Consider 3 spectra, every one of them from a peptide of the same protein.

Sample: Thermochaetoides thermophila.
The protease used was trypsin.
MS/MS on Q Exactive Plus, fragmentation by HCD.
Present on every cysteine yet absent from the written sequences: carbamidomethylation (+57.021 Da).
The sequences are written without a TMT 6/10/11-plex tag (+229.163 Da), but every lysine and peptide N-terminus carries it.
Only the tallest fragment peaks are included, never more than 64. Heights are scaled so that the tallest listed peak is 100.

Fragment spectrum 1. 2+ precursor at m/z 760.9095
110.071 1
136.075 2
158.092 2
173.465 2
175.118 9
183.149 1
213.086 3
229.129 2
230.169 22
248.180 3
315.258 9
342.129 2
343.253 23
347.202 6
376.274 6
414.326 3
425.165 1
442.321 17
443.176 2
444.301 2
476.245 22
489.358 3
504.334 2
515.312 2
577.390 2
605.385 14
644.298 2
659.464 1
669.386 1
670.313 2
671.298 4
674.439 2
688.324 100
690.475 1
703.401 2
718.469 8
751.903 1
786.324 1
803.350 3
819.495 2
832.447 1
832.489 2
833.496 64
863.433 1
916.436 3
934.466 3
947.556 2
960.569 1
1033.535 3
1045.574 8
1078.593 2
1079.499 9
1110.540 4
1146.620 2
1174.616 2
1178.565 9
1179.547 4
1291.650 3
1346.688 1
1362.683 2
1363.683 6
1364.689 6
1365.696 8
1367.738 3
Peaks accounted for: y6 (688.324) | b5 (833.496) | b1 (343.253) | cleaved tag (230.169) | y4 (476.245) | b2 (442.321) | b3 (605.385) | y10 (1178.565) | y9 (1079.499) | a1 (315.258) | y1 (175.118) | b4 (718.469) | b7 (1045.574) | y3 (347.202) | y6-NH3 (671.298) | y7 (803.350) | y8 (916.436) | a2 (414.326) | internal DP (213.086) | b8 (1174.616) | internal PDE (342.129) | imm Y (136.075) | a8 (1146.620) | a3 (577.390) | y2-NH3 (229.129) | y1-NH3 (158.092) | y6-H2O (670.313) | internal PDET (443.176) | a4 (690.475) | p-H2O 2+ (751.903) | y7-NH3 (786.324) | b10 (1346.688)
Candidate: LVYIDPDETAR (near certain, 99%)

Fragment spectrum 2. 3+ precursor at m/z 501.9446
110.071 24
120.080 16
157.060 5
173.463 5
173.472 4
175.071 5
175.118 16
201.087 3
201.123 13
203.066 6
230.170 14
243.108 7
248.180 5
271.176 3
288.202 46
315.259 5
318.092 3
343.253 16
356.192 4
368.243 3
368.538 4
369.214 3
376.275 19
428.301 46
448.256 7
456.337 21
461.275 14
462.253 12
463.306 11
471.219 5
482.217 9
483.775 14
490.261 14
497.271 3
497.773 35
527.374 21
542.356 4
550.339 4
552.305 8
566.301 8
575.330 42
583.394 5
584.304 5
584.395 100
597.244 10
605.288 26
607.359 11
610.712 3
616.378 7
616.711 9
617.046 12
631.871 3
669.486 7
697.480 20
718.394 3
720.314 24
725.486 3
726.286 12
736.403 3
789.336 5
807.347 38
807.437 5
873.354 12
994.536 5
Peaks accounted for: b4 (584.395) | y2 (288.202) | y7 (807.347) | y5 (605.288) | y6 (720.314) | b2 (456.337) | b3 (527.374) | b5 (697.480) | y1 (175.118) | b1 (343.253) | cleaved tag (230.170) | y4 (490.261) | internal LS (201.123) | a5 (669.486) | internal SD (203.066) | y7-H2O (789.336) | internal SD-CO (175.071) | a1 (315.259) | internal SDD (318.092) | y2-NH3 (271.176)
Candidate: IIAGLSDDSDIR (near certain, 99%)

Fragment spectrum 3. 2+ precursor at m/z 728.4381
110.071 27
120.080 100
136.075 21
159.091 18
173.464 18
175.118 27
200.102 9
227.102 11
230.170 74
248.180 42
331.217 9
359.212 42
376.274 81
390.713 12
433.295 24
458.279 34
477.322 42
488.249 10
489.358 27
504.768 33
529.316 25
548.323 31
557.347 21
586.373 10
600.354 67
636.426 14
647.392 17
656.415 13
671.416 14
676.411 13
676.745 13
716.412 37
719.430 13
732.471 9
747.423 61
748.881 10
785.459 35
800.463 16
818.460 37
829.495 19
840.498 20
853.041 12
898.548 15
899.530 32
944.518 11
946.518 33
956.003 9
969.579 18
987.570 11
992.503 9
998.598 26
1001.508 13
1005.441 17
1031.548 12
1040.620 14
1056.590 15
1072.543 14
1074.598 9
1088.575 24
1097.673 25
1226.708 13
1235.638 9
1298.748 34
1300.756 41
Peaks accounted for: cleaved tag (230.170) | b1 (359.212) | b5 (785.459) | b2 (458.279) | y8 (899.530) | y1 (175.118) | y9 (998.598) | y10 (1097.673) | b3 (557.347) | b7 (969.579) | y7 (800.463) | b6 (898.548) | y6 (671.416) | b8 (1040.620) | p-H2O 2+ (719.430) | b4 (656.415) | a1 (331.217)
Candidate: EVVVELAAQLR (near certain, 99%)

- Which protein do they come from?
  Putative TATA binding protein interacting protein (CTHT_0027780, G0S784, Chaetomium thermophilum).

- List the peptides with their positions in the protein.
  EVVVELAAQLR (775-785), IIAGLSDDSDIR (1222-1233), LVYIDPDETAR (1243-1253).

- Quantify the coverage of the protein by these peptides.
  34 of 1353 residues covered (3%).